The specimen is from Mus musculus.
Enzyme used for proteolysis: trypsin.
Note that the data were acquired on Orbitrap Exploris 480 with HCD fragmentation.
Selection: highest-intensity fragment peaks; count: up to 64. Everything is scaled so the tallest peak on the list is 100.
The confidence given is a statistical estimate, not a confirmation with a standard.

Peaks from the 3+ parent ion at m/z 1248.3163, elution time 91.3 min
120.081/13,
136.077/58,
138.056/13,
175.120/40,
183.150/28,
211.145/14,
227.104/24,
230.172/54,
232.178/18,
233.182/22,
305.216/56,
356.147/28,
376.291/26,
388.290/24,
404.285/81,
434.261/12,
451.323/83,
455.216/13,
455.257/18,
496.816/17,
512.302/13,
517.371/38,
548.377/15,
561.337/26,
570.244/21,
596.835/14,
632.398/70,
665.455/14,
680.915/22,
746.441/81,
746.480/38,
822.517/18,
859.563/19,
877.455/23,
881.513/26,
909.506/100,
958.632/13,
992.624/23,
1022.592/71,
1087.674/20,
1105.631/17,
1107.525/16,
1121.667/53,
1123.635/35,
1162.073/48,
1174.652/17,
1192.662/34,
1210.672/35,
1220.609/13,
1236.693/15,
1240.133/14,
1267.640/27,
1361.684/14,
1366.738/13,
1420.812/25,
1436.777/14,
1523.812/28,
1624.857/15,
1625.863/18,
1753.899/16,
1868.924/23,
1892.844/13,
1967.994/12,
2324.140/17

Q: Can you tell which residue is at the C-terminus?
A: Lysine, K.

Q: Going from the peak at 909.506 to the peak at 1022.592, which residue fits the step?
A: That is a gap of 113.086, so it matches leucine or isoleucine (L/I) (residue mass 113.084).

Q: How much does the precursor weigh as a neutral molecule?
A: 3741.927 Da = 3 × (m/z − 1.00728).

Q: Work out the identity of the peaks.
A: 451.323: y1 +K[+304.2071], 822.517: y4 +SQR, 992.624: y6 +GI, 496.816: y6^2, 1121.667: y7 +E, 561.337: y7^2, 1236.693: y8 +D, 1436.777: y10 +AE, 1523.812: y11 +S, 1624.857: y12 +T, 1753.899: y13 +E, 877.455: y13^2, 1868.924: y14 +D, 1967.994: y15 +V, 1162.073: y18^2 +PEE, 404.285: b1 +[+304.2071]-V, 517.371: b2 +L, 632.398: b3 +D, 746.441: b4 +N, 909.506: b5 +Y, 1022.592: b6 +L, 1123.635: b7 +T, 1210.672: b8 +S, 1420.812: b10 +PL, 1105.631: b7-H2O, 1192.662: b8-H2O, 376.291: a1, 881.513: a5, 183.150: internal-PL-CO, 211.145: internal-PL, 227.104: internal-PE, 356.147: internal-PEE, 455.216: internal-PEEV, 570.244: internal-PEEVD, 136.077: imm Y, 305.216: tag ion, 1625.863: y12 iso1

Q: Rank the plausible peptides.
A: [+304.2071]-VLDNYLTSPLPEEVDETSAEDEGISQRK[+304.2071] (confident)

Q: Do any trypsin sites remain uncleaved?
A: Missed after R27; count 1.

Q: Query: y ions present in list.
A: y1, y4, y6, y7, y8, y10, y11, y12, y13, y14, y15 and y18.

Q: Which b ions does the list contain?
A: b1, b2, b3, b4, b5, b6, b7, b8 and b10.